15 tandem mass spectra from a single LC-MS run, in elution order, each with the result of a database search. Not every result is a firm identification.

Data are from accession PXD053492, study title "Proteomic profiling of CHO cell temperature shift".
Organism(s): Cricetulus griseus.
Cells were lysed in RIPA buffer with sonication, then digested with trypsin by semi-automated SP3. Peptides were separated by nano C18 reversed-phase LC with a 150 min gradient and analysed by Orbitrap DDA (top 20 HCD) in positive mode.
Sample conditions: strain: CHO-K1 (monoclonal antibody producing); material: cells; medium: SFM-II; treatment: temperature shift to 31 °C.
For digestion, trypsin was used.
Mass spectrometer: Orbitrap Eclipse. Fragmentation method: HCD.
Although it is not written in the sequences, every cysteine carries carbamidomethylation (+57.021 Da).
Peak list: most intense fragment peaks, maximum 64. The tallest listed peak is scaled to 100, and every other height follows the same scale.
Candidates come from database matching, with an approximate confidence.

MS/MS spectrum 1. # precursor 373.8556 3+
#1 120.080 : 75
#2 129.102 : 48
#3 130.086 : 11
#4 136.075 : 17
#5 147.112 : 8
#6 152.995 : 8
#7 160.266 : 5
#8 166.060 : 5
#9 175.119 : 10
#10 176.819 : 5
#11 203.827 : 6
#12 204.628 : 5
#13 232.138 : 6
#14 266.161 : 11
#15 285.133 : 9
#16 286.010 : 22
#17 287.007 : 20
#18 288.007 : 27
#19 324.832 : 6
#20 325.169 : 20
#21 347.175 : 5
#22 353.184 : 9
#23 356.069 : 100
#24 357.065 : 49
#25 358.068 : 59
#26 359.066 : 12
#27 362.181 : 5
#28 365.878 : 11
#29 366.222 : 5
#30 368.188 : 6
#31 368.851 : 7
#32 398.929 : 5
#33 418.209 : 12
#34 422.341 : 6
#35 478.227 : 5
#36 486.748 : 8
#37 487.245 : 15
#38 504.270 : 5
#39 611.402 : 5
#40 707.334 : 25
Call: not identified

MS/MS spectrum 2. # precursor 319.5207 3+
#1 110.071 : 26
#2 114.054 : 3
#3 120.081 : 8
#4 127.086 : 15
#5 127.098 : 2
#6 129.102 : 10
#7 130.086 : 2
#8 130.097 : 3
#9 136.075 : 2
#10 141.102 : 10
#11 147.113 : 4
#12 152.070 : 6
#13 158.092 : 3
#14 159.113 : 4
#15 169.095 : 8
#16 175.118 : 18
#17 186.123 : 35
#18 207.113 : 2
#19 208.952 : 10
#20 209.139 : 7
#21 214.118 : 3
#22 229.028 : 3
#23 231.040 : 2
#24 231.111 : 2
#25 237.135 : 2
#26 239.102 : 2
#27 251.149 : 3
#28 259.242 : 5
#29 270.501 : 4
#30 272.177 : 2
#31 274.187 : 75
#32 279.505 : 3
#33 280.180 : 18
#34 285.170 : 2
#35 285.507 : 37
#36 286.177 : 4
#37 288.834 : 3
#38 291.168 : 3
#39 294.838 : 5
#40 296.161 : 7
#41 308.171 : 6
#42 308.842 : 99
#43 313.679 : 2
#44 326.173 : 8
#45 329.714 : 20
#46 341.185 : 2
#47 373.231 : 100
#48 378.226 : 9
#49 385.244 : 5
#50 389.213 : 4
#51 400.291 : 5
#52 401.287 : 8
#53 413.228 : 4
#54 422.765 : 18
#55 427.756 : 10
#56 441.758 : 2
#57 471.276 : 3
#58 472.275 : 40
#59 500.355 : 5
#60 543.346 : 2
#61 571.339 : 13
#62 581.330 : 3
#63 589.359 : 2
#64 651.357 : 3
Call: no reliable match

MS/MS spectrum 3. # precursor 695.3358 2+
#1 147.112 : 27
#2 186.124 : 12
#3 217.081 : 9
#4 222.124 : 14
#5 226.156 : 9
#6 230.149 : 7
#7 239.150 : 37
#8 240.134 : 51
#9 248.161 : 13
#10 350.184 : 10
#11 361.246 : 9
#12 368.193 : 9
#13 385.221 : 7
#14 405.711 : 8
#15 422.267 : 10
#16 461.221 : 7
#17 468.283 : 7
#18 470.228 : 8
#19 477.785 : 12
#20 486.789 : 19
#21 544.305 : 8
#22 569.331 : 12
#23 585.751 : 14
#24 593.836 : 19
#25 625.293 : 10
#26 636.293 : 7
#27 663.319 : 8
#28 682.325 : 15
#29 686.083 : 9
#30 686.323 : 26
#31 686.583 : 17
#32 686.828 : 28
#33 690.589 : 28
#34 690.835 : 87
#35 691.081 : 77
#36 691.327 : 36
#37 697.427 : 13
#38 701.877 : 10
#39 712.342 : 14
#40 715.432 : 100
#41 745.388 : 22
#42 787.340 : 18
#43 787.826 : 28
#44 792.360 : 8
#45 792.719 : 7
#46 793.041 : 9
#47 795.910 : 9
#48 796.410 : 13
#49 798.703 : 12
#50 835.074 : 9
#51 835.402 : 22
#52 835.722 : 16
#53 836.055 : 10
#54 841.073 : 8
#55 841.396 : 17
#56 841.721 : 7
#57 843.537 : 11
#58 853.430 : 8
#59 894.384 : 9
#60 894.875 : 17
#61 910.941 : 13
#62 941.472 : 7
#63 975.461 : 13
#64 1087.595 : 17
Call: no peptide assigned

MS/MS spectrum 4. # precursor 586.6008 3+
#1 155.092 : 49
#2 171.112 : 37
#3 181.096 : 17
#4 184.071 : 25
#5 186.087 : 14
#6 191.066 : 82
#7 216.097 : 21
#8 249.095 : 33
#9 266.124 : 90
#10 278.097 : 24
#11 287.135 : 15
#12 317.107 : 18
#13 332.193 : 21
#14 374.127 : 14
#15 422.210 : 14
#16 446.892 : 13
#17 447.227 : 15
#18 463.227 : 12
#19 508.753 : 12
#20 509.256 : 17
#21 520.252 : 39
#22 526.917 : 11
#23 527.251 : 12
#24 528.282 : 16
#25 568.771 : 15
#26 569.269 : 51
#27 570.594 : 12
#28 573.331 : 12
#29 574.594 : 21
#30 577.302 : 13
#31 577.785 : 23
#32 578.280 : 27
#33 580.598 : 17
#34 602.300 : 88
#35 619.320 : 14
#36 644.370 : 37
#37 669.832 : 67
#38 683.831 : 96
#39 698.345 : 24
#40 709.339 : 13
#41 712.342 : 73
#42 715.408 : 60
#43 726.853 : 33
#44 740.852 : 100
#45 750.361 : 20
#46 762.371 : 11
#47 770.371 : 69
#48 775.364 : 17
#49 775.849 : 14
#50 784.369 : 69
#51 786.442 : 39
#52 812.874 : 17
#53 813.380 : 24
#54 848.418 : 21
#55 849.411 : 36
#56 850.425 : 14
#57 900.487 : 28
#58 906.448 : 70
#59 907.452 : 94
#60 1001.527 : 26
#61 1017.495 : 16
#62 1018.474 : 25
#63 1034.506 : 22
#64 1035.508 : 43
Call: unknown
Seems to contain ions of: VATNAAAQNAIK [z=2] - b2 171.11, y5 573.33, y6 644.37, y7 715.41, y8 786.44, y9 900.49

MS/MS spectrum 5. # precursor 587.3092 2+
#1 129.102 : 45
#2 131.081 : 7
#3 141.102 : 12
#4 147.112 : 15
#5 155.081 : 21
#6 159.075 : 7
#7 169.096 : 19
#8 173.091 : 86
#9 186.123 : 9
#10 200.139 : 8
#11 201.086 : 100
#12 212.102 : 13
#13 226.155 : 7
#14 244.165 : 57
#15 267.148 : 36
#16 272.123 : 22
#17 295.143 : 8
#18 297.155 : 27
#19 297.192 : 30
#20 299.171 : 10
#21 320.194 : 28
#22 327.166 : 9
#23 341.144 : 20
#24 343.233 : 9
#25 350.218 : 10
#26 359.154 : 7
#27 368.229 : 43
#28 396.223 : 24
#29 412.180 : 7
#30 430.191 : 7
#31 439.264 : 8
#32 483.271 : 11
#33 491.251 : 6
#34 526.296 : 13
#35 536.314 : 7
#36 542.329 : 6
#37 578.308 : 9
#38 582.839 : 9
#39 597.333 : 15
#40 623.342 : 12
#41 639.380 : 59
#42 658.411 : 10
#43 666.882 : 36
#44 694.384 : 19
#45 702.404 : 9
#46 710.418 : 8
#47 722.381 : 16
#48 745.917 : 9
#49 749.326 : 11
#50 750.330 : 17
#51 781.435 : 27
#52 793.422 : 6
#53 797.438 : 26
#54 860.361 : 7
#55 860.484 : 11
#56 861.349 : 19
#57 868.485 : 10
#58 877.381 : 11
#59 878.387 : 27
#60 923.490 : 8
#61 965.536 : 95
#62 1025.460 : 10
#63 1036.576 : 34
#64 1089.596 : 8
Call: QGQPLTSSSIR
Estimated confidence: uncertain, 45%
Also possible: SSPASKDTRPK - outside chance, 5%; another sequence or form - uncertain, 50%
Identified fragments under the best match:
y8	860.48
precursor-H2O++	578.31
Further peaks fit a co-eluting peptide: AEASAPAKAPASAPAQVPK [z=3] - y1 147.11, b2 201.09, y2 244.17, b3 272.12, y3 343.23, b4 359.15, b5 430.19, y5 542.33, y6 639.38, y7 710.42, y9 868.49, y10 965.54, y11 1036.58

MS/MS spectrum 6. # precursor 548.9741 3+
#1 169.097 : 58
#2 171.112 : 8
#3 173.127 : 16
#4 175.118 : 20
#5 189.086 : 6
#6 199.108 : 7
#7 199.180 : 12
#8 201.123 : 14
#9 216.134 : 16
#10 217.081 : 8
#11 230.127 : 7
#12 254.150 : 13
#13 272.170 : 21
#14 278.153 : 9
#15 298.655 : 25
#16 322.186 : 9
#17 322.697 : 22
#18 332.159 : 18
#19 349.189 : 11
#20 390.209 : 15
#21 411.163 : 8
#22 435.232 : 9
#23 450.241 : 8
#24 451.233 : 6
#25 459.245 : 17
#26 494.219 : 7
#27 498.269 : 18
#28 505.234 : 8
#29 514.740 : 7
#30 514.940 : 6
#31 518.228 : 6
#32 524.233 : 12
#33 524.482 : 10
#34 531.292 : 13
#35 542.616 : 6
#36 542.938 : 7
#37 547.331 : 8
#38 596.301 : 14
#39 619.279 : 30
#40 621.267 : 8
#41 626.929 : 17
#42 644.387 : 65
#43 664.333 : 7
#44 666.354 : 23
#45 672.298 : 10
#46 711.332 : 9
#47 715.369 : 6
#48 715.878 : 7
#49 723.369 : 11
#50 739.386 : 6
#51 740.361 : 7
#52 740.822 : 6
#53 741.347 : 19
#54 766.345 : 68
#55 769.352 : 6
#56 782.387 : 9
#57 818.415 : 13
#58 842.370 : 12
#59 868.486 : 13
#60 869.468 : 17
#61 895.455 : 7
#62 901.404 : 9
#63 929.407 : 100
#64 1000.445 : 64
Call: unidentified

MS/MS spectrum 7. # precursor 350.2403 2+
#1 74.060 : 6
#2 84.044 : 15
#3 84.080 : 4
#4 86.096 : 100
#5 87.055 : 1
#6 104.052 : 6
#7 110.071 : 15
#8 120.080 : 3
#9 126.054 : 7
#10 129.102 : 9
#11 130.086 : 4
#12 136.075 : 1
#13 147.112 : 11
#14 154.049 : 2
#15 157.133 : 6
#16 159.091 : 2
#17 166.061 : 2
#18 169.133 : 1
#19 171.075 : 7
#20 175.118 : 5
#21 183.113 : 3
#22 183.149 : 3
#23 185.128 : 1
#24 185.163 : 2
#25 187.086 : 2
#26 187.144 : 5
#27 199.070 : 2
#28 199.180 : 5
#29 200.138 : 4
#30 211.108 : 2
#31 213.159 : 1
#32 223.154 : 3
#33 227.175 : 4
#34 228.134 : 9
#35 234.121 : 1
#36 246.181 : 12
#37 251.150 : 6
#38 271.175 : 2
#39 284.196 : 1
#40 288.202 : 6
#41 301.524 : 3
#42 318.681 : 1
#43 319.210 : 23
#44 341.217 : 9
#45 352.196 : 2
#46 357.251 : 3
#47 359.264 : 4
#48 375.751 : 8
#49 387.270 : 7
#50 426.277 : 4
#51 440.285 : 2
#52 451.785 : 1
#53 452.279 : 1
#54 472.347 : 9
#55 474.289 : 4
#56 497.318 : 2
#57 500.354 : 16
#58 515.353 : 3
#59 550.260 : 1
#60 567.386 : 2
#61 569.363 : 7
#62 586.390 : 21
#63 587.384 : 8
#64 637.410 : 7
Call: LAGVLVK
Estimated confidence: uncertain, 55%
Also possible: LGGIVLK - outside chance, 5%; another sequence or form - uncertain, 40%
Identified fragments under the best match:
y1	147.11
y2	246.18
y3	359.26
y5	515.35
y6	586.39
b2	185.13
b4	341.22
y1-H2O	129.10
y1-NH3	130.09
y6-NH3	569.36
a2	157.13
int(VL-CO)	185.16
int(VL)	213.16
int(AGV)	228.13
K-NH3 immonium	84.08
L/I immonium	86.10

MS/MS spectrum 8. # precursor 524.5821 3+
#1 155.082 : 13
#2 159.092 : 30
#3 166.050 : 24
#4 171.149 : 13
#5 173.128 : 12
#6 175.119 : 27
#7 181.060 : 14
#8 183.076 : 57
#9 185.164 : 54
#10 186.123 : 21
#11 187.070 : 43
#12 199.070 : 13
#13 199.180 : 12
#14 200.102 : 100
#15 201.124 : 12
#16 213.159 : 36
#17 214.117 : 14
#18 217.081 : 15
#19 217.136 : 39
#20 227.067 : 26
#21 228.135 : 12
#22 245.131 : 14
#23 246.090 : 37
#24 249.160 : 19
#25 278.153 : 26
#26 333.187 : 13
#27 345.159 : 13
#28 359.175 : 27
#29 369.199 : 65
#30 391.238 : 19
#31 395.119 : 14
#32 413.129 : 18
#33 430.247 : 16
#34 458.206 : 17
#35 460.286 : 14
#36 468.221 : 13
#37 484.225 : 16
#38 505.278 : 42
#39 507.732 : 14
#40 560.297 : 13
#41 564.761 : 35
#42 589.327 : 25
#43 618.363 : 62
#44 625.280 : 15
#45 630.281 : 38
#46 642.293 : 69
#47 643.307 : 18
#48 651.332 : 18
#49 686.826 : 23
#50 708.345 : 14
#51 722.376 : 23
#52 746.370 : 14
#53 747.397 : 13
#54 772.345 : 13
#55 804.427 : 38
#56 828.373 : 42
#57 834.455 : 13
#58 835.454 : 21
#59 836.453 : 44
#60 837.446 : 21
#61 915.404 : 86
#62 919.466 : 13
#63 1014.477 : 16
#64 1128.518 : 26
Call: unassigned

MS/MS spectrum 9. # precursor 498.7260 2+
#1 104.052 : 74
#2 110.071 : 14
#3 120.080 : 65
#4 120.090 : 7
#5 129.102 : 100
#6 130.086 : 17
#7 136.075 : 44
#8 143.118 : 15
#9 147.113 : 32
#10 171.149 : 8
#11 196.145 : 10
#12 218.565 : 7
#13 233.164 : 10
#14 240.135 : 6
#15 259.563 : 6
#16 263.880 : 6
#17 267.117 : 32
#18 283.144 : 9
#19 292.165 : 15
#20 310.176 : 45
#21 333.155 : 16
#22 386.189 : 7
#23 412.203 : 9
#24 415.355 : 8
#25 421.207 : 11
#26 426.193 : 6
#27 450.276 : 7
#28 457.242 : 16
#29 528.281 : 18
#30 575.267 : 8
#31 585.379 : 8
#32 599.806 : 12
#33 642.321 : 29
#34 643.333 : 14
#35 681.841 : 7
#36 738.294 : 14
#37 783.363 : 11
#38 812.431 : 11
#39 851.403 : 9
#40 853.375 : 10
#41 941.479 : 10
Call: unknown
Seems to contain ions of: MYKEEGLNAFYK [z=3] - y1 147.11, y2 310.18, y3 457.24, y4 528.28, y5 642.32, y7 812.43, b7 851.40, y8 941.48

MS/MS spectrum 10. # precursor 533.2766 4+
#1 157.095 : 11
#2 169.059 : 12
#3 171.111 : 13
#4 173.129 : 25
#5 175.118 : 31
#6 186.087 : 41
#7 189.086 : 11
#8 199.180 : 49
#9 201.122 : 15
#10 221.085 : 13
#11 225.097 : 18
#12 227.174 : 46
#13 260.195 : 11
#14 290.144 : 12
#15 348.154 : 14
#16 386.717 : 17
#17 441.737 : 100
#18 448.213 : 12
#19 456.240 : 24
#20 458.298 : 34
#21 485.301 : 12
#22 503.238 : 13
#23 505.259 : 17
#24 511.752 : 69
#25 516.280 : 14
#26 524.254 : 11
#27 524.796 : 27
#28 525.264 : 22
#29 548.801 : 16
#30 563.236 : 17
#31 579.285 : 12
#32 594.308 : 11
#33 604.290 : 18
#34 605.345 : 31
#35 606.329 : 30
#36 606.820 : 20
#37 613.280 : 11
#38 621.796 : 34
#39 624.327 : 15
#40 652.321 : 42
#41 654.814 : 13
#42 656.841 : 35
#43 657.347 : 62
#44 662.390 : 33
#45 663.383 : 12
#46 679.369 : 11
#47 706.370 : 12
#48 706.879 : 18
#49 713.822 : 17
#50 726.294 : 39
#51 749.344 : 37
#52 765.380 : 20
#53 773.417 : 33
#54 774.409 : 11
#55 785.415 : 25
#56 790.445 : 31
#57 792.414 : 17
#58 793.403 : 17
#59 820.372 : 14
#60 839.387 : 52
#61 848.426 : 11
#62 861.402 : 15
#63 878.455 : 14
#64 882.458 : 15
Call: ALQDMLPLLTDTVASEREK
Estimated confidence: outside chance, 25%
Also possible: another sequence or form - favoured, 75%
Identified fragments:
b8	882.46

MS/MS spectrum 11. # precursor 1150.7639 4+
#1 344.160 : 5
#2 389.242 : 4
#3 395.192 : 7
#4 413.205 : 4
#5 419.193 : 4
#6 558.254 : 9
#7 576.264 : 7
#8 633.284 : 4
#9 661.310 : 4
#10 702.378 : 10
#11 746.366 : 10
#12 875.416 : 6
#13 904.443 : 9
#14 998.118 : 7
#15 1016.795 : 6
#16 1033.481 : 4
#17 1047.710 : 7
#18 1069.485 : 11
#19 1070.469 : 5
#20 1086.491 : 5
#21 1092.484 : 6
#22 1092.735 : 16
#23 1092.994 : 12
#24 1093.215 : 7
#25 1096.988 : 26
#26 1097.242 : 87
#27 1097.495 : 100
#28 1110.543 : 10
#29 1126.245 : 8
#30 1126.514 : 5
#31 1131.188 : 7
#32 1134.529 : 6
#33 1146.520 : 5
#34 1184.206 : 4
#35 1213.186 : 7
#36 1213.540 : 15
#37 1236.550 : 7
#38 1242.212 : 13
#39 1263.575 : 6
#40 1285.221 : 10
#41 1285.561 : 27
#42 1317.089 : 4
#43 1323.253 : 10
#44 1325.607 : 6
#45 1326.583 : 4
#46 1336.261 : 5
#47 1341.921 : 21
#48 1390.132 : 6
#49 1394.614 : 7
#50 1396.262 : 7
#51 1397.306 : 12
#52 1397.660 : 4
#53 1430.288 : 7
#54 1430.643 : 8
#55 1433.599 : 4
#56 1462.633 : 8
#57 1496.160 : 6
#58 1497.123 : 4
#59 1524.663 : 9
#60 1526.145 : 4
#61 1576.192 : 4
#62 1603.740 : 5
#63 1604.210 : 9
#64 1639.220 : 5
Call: not identified

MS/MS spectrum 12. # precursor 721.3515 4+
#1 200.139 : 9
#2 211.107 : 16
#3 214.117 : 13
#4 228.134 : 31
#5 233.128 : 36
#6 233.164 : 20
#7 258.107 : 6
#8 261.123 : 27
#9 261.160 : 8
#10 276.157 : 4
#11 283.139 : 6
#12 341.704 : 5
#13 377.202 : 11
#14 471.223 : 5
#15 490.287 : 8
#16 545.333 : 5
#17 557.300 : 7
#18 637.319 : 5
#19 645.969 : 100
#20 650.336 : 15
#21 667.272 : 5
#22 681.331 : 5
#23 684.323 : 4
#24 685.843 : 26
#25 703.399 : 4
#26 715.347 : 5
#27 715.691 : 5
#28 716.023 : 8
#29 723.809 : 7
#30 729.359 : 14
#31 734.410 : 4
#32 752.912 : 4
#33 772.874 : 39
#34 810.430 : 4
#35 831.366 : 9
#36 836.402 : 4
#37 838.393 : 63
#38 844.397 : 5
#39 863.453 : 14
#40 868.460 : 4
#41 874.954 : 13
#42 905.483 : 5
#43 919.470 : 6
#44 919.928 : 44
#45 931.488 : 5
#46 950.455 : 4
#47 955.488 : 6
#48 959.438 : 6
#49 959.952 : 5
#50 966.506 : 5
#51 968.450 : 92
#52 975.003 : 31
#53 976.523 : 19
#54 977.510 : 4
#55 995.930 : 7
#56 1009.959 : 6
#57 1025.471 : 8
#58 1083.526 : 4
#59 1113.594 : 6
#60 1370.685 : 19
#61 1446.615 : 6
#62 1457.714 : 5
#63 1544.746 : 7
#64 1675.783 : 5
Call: unidentified
Seems to contain ions of: INPYMSSPCHIEMILTEK [z=3] - b2 228.13, y2 276.16, y3 377.20, y4 490.29, y6 734.41, y7 863.45, y9 1113.59, y11 1370.69, y12 1457.71, y13 1544.75, y14 1675.78

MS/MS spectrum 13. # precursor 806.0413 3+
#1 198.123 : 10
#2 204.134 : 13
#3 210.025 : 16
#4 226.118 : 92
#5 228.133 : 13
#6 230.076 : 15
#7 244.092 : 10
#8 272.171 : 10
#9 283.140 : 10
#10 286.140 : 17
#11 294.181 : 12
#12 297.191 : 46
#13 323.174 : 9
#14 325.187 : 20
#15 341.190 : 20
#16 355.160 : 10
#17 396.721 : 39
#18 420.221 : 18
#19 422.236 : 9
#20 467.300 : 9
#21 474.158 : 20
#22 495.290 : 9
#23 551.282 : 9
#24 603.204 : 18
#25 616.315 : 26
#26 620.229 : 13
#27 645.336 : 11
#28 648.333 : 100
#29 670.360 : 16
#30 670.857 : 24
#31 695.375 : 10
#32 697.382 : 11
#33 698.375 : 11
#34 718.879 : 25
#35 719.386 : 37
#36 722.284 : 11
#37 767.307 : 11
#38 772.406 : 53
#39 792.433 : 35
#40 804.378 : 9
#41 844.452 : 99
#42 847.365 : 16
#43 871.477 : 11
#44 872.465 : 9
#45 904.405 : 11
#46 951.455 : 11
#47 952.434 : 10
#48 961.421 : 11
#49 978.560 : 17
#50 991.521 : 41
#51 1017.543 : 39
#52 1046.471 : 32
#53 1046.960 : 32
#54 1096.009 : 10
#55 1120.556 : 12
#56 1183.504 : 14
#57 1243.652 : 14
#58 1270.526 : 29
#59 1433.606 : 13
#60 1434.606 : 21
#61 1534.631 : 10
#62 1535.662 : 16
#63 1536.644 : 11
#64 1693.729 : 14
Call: no confident match

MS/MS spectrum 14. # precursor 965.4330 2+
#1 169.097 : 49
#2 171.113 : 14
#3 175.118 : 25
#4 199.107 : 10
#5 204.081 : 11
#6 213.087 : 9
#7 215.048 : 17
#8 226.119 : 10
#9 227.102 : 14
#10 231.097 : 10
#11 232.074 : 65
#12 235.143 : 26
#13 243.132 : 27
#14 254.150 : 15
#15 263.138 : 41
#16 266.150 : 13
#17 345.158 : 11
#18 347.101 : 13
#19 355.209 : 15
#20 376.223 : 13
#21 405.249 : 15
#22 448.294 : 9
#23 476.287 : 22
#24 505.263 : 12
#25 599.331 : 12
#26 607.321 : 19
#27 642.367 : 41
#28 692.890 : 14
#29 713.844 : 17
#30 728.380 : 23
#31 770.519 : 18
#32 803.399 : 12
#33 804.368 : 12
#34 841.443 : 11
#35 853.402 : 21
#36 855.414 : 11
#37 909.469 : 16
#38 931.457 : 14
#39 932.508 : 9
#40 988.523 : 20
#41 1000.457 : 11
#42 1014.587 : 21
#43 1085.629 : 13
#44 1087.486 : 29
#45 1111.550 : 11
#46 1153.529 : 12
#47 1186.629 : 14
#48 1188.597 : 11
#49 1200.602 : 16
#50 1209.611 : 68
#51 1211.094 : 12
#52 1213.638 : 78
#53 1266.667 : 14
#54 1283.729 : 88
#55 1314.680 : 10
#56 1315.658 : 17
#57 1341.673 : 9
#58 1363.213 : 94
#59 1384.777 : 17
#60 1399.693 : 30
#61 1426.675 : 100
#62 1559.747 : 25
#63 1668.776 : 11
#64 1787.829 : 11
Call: unidentified
Seems to contain ions of: APPPLPPVYSMETETPTAEDIQLLKR [z=3] - b2 169.10, y1 175.12, b3 266.15, b5 476.29, y6 770.52, y9 1085.63, y11 1283.73, y12 1384.78

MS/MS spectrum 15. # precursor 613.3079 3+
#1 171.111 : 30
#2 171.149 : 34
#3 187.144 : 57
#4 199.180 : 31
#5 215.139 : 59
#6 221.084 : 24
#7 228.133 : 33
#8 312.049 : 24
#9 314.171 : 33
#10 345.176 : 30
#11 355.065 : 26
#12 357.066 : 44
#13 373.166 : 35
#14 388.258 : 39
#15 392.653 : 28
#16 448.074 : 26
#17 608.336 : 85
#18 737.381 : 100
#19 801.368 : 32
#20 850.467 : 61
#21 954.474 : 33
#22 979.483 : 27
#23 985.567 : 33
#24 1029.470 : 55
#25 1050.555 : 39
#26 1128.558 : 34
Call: none found